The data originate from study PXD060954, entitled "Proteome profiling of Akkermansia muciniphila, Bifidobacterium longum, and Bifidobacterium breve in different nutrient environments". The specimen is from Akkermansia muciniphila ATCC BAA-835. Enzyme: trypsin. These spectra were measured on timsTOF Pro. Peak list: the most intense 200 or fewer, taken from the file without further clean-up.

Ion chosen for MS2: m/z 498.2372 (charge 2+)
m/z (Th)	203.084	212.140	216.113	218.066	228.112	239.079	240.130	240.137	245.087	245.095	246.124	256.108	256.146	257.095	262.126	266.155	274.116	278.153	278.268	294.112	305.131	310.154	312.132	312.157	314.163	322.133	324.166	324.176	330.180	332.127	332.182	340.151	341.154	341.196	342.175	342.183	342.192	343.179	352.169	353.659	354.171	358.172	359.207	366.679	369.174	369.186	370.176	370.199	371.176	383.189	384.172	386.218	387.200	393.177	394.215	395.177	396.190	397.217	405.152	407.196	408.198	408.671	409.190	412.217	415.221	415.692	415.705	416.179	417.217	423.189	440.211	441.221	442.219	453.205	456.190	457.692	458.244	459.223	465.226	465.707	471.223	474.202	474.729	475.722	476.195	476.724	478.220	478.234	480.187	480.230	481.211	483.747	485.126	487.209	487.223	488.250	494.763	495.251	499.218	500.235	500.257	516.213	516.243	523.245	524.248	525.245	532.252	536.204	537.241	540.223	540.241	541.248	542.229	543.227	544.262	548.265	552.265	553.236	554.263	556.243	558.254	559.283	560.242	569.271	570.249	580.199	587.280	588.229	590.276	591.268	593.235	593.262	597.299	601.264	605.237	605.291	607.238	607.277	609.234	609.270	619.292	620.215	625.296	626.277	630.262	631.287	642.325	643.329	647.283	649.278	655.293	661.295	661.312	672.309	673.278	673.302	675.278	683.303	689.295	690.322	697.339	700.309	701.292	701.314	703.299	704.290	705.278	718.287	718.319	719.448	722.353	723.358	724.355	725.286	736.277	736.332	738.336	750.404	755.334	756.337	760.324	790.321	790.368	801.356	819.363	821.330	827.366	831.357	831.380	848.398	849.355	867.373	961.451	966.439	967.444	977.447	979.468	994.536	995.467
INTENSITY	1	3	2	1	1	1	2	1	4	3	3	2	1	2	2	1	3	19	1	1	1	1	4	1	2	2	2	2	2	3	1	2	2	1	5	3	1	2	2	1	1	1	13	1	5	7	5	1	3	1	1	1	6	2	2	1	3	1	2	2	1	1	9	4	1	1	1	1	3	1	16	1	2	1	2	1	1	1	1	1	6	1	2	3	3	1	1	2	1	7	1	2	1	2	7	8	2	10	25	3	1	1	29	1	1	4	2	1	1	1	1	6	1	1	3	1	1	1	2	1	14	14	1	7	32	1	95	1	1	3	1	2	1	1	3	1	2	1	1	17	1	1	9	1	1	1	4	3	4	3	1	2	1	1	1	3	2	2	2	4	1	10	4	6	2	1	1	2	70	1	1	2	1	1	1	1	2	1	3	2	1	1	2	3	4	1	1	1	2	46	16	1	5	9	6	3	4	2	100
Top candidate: FGS(-18.01)LEAMMK
Estimated confidence: strong
Also possible: none close
Modified residues: dehydration on S3
Calculated monoisotopic mass: 994.4616 Da
Precursor mass error: -1.8 ppm
Explained intensity: 55%
Bond coverage: 8 of 8
Organism: Akkermansia muciniphila
Precursor neutral mass: 994.460 Da
Stretches of unproven order: none
Peak labels: AM internal = 203.084; a3 = 246.124; b3-H2O = 256.108; b3 = 274.116; y2 = 278.153; EAM internal = 332.127; a4 = 359.207; GS(-18.01)LE internal = 369.174; b4-H2O = 369.186; S(-18.01)LEA internal = 383.189; b4 = 387.200; y7++ = 396.190; y3 = 409.190; y8-H2O++ = 415.692; y4 = 480.230; a5 = 488.250; b5 = 516.243; a6 = 559.283; b6-H2O = 569.271; b6 = 587.280; y5 = 609.270; a7 = 690.322; b7-H2O = 700.309; b7-H2O isotope = 701.314; b7 = 718.319; y6 = 722.353; b8-H2O = 831.357; y8-NH3 = 831.380; y8 = 848.398; b8 = 849.355; prec = 995.467